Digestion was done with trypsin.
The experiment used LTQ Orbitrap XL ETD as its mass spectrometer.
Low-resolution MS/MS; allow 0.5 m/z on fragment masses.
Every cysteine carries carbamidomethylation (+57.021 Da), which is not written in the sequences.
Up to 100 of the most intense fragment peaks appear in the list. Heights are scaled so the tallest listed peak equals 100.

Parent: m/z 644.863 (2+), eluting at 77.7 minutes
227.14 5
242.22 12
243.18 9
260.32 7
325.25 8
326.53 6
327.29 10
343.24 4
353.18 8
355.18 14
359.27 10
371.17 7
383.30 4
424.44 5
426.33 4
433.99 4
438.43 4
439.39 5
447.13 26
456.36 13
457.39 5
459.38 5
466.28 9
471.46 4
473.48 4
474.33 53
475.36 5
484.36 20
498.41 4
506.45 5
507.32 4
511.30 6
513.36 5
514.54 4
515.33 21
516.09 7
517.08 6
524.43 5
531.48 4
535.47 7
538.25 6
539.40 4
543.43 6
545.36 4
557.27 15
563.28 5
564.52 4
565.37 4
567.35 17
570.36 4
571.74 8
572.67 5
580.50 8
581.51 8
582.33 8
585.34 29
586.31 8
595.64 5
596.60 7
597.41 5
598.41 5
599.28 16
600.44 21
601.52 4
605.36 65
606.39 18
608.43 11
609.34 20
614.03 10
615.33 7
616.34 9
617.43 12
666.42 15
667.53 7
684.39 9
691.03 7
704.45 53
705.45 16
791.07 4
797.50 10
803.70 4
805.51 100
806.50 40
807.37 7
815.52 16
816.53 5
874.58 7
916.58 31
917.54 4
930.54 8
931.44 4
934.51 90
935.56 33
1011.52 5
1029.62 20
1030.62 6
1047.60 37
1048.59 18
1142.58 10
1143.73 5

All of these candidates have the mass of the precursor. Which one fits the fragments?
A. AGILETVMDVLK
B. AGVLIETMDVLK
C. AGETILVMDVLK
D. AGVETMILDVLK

Answer: A
Count the b and y ions that match: 21 for A, 12 for B, 16 for C and 11 for D.

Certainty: near certain, 99%
Assigned peaks: 242.22 b3, 260.32 y2, 327.29 a4, 355.18 b4, 359.27 y3, 456.36 a5 or y4-18, 466.28 b5-18, 474.33 y4, 475.36 y4 13C, 484.36 b5, 567.35 b6-18, 585.34 b6, 586.31 b6 13C, 605.36 y5, 606.39 y5 13C, 609.34 y11^2, 666.42 b7-18, 667.53 b7-18 13C, 684.39 b7, 704.45 y6, 705.45 y6 13C, 797.50 b8-18, 805.51 y7, 806.50 y7 13C, 815.52 b8, 816.53 b8 13C, 930.54 b9, 931.44 b9 13C, 934.51 y8, 935.56 y8 13C, 1011.52 b10-18, 1029.62 b10 or y9-18, 1047.60 y9, 1048.59 y9 13C, 1142.58 b11